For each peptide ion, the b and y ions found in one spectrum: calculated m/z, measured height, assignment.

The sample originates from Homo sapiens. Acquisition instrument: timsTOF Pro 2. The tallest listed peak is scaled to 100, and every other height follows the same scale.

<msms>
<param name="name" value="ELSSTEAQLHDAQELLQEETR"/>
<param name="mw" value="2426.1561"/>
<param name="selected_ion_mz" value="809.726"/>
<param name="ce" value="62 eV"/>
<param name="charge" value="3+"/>
<mz>243.134 276.167 330.166 405.209 534.252 573.293 641.799 647.288 662.310 666.326 718.325 734.855 770.350 775.394 791.397 846.384 855.426 883.434 888.479 890.945 947.463 955.466 1005.990 1017.521 1049.506 1076.506 1093.022 1145.580 1211.554 1216.617 1331.644 1410.650 1468.703 1581.787 1652.776 1709.845</mz>
<rel>45 57 39 29 54 29 44 41 100 56 30 40 23 60 31 7 35 19 32 38 34 33 68 31 41 6 87 15 18 38 22 17 37 6 17 29</rel>
<label>"b2" "y2" "b3" "y3" "y4" "y9^2" "b12^2" "b6" "y5" "y11^2" "b7" "y12^2" "b14^2" "y6" "y13^2" "b8" "y14^2" "b16^2" "y7" "y15^2" "b17^2" "y16^2" "y17^2" "y8" "y18^2" "b19^2" "y19^2" "y9" "b11" "y10" "y11" "b13" "y12" "y13" "b15" "y14"</label>
</msms>

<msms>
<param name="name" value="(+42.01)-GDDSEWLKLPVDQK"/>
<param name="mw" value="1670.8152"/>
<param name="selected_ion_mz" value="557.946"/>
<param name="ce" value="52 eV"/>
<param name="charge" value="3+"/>
<mz>275.171 390.198 489.267 586.320 699.404 732.247 940.583</mz>
<rel>91 59 100 44 80 41 59</rel>
<label>"y2" "y3" "y4" "y5" "y6" "b6" "y8"</label>
</msms>

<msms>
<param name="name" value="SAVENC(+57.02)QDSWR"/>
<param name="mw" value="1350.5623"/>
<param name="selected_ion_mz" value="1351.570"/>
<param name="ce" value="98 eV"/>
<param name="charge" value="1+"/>
<mz>258.145 361.198 387.187 448.230 501.230 563.257 661.261 691.316 789.320 851.346 904.346 965.389 1094.432</mz>
<rel>36 39 26 100 16 22 23 21 29 22 30 23 26</rel>
<label>"b3" "y2" "b4" "y3" "b5" "y4" "b6" "y5" "b7" "y6" "b8" "y7" "y8"</label>
</msms>

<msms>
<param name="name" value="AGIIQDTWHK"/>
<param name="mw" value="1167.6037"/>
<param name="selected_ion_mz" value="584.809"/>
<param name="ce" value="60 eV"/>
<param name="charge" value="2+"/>
<mz>242.150 284.172 355.234 470.251 483.293 571.299 686.326 814.384 927.468 1040.552</mz>
<rel>59 100 66 21 40 97 38 53 92 40</rel>
<label>"b3" "y2" "b4" "y3" "b5" "y4" "y5" "y6" "y7" "y8"</label>
</msms>